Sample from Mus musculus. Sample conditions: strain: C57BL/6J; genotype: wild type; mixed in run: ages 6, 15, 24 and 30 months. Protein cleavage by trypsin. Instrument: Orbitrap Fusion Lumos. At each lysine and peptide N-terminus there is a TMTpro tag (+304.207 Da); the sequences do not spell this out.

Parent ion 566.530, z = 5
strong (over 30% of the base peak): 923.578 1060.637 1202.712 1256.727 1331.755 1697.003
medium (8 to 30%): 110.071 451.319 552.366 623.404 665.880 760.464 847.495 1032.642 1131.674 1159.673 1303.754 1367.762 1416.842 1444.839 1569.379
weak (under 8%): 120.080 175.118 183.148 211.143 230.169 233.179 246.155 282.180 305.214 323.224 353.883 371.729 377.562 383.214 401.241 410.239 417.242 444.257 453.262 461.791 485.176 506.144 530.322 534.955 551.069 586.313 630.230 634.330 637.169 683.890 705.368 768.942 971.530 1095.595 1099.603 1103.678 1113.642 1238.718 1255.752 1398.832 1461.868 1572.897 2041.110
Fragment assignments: {"451.319": "y1 +K", "552.366": "y2 +T", "623.404": "y3 +A", "760.464": "y4 +H", "847.495": "y5 +S", "1159.673": "y8 +LAQ", "1256.727": "y9 +P", "923.578": "b3 +KGQ[Deamidated]", "1060.637": "b4 +H", "1131.674": "b5 +A", "1202.712": "b6 +A", "1331.755": "b7 +E", "1444.839": "b8 +I", "1572.897": "b9 +Q", "371.729": "y4-H2O^2", "1238.718": "y9-H2O", "1367.762": "y10-NH3", "683.890": "y10-H2O^2", "1032.642": "a4", "1103.678": "a5", "1303.754": "a7", "1416.842": "a8", "183.148": "internal-PL-CO", "211.143": "internal-PL", "282.180": "internal-PLA", "410.239": "internal-QPLA", "634.330": "internal-PLAQSH", "110.071": "Imm-H", "305.214": "tag ion"}
Putative IDs:
  KGQ[Deamidated]HAAEIQPLAQSHATK, probability 0.98
PTMs: deamidation on Q3; Explained intensity: 69%; Source protein: Myoglobin (Mb, P04247); Residues: 80-97; Neutral mass: 2827.614 Da